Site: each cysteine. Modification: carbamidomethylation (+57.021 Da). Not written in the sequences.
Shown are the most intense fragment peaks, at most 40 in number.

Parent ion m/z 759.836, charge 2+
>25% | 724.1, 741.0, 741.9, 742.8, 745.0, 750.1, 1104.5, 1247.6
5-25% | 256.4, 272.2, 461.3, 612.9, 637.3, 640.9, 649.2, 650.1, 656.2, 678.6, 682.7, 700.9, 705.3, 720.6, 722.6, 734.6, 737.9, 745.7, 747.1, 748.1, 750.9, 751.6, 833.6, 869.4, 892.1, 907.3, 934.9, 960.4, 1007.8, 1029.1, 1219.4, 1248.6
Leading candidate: WLDPFDWGDDPR
Match confidence: near certain
PTMs: none
Formula: C71H91N17O21
Theoretical neutral mass: 1517.6575 Da
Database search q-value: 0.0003
Protein match: Uncharacterized protein (KP509_33G018200, A0A8T2QM49)
Location: 122-133
Precursor neutral mass: 1517.657 Da
Matched peaks: y2 or a2 at 272.2; b7 at 960.4; y9 at 1104.5; y10 at 1219.4; b10 at 1247.6; b10 iso1 at 1248.6

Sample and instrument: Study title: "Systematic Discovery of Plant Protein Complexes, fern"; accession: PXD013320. This one is from Ceratopteris richardii. Recorded for this sample: run type: fraction series; material: frond extract; extract: native extract, size exclusion chromatography. Protein cleavage by trypsin. What were the spectra measured on? Orbitrap Fusion. Low-resolution MS/MS; allow 0.5 m/z on fragment masses.